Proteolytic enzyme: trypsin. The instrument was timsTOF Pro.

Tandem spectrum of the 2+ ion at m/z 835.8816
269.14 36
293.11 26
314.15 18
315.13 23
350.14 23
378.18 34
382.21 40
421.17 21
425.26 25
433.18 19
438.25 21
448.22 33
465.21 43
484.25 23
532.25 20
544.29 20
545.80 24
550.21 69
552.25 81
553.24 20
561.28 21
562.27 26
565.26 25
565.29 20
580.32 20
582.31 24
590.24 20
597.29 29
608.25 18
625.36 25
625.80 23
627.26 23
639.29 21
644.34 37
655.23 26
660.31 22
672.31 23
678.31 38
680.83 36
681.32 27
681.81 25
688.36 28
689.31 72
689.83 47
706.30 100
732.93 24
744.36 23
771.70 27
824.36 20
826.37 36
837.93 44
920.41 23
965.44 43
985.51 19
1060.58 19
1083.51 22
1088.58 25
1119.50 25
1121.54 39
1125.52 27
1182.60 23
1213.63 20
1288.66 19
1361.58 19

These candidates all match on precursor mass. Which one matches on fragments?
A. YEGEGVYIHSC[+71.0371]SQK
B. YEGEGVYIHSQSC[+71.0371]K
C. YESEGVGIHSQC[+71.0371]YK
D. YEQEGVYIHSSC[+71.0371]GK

Result: D, YEQEGVYIHSSC[+71.0371]GK. For the b and y ions, the match counts are 3 for A, 3 for B, 3 for C and 14 for D.

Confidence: firm, 99%
Peak identities: 378.18 = y3+, 465.21 = y4+, 552.25 = y5+, 689.31 = y6+, 965.44 = y8+, 1121.54 = y10+, 561.28 = y10++, 625.80 = y11++, 689.83 = y12++, 293.11 = b2+, 421.17 = b3+, 550.21 = b4+, 706.30 = b6+, 1119.50 = b9+, 680.83 = y12-H2O++, 681.32 = y12-NH3++, 678.31 = a6+, 315.13 = int. QEG